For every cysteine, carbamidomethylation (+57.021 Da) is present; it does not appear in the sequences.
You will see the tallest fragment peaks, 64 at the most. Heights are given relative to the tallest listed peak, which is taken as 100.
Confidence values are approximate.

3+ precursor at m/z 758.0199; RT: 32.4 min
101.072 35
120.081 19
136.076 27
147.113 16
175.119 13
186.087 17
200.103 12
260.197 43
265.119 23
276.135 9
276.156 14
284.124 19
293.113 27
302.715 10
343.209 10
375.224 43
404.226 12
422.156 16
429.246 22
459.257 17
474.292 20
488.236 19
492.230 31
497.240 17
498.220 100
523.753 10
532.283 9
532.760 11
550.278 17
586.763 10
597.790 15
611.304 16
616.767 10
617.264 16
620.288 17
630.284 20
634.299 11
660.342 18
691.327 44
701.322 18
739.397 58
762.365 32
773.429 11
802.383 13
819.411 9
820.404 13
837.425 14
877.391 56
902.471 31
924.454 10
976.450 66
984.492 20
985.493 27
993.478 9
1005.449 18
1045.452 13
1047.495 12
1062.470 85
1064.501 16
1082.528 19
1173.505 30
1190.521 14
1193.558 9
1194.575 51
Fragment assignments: y1 +K (147.113) | y2 +E (276.156) | y4 +SE (492.230) | y5 +Q (620.288) | y6 +A (691.327) | y7 +A (762.365) | y8 +D (877.391) | y9 +Q (1005.449) | y10 +G (1062.470) | y11 +Q (1190.521) | b2 +QG (186.087) | b5 +NLH (550.278) | b8 +TSV (837.425) | b9 +S (924.454) | b11 +SA (1082.528) | b13^2 +QG (634.299) | y10-NH3 (1045.452) | y11-NH3 (1173.505) | y11-H2O^2 (586.763) | b8-H2O (819.411) | b10-H2O (993.478) | b10-H2O^2 (497.240) | b11-H2O^2 (532.760) | b12-NH3 (1193.558) | a1 (101.072)
Ranked matches:
  QGNLHTSVSSAQGQDAAQSEEK - near certain, 99%
PTMs: none | Formula: C90H146N30O39 | Monoisotopic mass: 2271.0363 Da | Share of listed intensity explained: 38% | Protein match: Cornulin (CRNN, Q9UBG3) | Protein positions: 457-478 | Taxon: Homo sapiens | Residues whose order the peaks leave open: Q1-G2, N3-H5, T6-V8, S10-A11, S19-E20

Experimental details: In terms of species, the sample is from Homo sapiens. Sample details: material: saliva; clinical group: healthy; fraction: 3. Fragmentation was carried out by HCD.